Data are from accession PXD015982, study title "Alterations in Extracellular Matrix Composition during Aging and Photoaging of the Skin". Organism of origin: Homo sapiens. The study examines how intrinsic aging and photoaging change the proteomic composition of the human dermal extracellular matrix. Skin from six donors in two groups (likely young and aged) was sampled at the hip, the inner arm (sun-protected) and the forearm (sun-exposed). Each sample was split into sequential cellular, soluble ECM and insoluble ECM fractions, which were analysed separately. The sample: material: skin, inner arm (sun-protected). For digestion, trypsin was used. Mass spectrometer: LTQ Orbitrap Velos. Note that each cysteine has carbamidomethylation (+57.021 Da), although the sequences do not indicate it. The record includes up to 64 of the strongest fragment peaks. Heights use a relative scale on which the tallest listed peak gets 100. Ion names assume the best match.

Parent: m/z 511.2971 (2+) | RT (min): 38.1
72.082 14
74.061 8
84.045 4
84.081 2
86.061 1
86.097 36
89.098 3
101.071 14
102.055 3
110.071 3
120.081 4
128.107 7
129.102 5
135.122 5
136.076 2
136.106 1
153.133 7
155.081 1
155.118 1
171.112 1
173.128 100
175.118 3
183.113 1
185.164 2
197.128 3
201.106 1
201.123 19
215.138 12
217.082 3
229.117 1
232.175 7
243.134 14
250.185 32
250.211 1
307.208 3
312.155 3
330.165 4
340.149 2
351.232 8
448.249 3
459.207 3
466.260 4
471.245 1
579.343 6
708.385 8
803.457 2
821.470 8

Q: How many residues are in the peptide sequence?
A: Peptide length = 9 residues.

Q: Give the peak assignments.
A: y1 +K(+6) 153.13, y2 +P 250.19, y3 +T 351.23, y4 +D 466.26, y5 +I 579.34, y6 +E 708.39, y7 +L 821.47, b2 +TV 201.12, y1-H2O 135.12, y1-NH3 136.11, y2-H2O 232.18, y4-H2O 448.25, y7-H2O 803.46, b2-H2O 183.11, a1 74.06, a2 173.13, internal LE-CO 215.14, internal DT 217.08, internal ID 229.12, internal LE 243.13, internal IDT-H2O 312.16, internal IDT 330.17, internal EIDT 459.21, internal LEID 471.25, immonium V 72.08, immonium E-H2O 84.05, immonium L/I 86.10, immonium E 102.06

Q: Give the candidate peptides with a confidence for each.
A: TVLEIDTPK(+6) (0.99)

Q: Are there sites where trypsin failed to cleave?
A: Missed cleavages: none.

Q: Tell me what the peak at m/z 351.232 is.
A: For m/z 351.232, the assignment is y3: the last 3 residues (TPK), charge 1+.

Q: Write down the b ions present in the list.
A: b2.